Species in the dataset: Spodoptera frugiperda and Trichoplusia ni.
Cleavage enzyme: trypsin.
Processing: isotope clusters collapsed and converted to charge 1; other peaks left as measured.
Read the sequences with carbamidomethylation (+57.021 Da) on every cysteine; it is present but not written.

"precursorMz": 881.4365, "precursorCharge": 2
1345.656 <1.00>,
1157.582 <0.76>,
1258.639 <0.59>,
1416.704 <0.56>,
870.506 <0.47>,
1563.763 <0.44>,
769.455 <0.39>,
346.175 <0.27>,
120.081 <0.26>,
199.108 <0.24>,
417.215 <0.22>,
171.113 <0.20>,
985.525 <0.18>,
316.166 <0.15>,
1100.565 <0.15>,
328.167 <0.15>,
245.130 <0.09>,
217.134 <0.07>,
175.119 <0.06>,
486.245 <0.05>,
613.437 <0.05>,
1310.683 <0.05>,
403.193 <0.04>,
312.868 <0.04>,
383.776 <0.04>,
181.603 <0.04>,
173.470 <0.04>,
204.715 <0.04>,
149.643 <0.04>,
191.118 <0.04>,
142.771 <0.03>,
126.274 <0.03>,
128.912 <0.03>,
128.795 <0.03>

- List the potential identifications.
  TPFASTGDDTPEAILAR
Confidence: 99%

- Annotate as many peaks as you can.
  y13 = 1345.656, y11 = 1157.582, y12 = 1258.639, y14 = 1416.704, y8 = 870.506, y15 = 1563.763, y7 = 769.455, b3 = 346.175, imm(F) = 120.081, b2 = 199.108, b4 = 417.215, a2 = 171.113, y9 = 985.525, internal PFA = 316.166, y10 = 1100.565, b3-H2O = 328.167, internal PF = 245.130, internal PF-CO = 217.134, y1 = 175.119

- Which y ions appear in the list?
  y1, y7, y8, y9, y10, y11, y12, y13, y14 and y15.

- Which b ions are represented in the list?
  b2, b3 and b4.

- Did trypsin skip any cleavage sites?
  No.